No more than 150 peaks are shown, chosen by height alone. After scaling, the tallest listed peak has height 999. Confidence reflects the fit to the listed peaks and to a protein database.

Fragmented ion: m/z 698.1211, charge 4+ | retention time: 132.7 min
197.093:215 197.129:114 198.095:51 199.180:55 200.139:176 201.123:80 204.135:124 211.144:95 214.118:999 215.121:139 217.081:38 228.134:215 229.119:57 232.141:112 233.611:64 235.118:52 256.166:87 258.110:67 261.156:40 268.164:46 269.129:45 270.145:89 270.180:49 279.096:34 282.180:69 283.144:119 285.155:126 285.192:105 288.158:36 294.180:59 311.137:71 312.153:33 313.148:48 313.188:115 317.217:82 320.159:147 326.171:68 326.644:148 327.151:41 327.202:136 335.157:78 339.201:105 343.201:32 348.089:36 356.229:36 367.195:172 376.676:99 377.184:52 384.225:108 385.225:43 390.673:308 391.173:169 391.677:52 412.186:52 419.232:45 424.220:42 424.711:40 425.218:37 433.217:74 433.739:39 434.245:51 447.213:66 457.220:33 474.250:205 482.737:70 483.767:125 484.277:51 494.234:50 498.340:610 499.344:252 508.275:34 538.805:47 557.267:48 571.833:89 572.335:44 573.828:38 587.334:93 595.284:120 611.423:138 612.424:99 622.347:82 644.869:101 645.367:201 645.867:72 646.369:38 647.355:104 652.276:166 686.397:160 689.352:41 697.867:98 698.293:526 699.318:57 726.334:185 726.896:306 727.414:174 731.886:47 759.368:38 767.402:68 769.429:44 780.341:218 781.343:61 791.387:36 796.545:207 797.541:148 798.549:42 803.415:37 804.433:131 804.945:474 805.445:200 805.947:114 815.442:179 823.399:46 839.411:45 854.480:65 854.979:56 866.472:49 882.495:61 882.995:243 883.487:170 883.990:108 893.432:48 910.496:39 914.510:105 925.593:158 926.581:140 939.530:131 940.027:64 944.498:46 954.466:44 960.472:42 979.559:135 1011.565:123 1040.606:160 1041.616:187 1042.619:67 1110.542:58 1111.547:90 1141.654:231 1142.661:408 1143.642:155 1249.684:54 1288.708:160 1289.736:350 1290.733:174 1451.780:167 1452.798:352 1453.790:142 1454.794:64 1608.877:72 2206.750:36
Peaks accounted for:
  204.14 y2
  317.22 y3
  1249.68 y11
  233.61 b4++
  269.13 b5++
  652.28 b6
  326.64 b6++
  780.34 b7
  390.67 b7++
  893.43 b8
  447.21 b8++
  482.74 b9++
  391.17 b7++ isotope
  391.68 b7++ 2nd isotope
  781.34 b7 isotope
Top candidate: RDHGADQIAALASPHSTLEELFLLGK
Probability: 0.90
Alternative assignments: none in contention
Mods: none
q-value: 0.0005
Source protein: NADH-quinone oxidoreductase (nuoG, Q1LPV7)
Residues: 306-331
Observed mass: 2788.455 Da
Likely co-fragmented peptide: VNLGVGVYFTDEGKIPLLR, charge 3, m/z 697.39; its peaks: b2 214.12, b3 327.20, b4 384.23, y4 498.34, y5 611.42, y9 1040.61, y10 1141.65, y12 1451.78

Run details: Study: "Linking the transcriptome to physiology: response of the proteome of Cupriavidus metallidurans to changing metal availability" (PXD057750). Species of origin: Cupriavidus metallidurans CH34. Ultrasonication, ultracentrifugation into soluble and membrane fractions, SP3 digestion with trypsin/Lys-C, C18 cleanup; 180 min nanoLC gradient, Orbitrap Exploris 480 with FAIMS, label-free. Sample conditions: medium: Tris-buffered mineral salt medium with sodium gluconate. The peptides come from proteins digested with trypsin. The measurements used Orbitrap Exploris 480 as the mass spectrometer and HCD for fragmentation.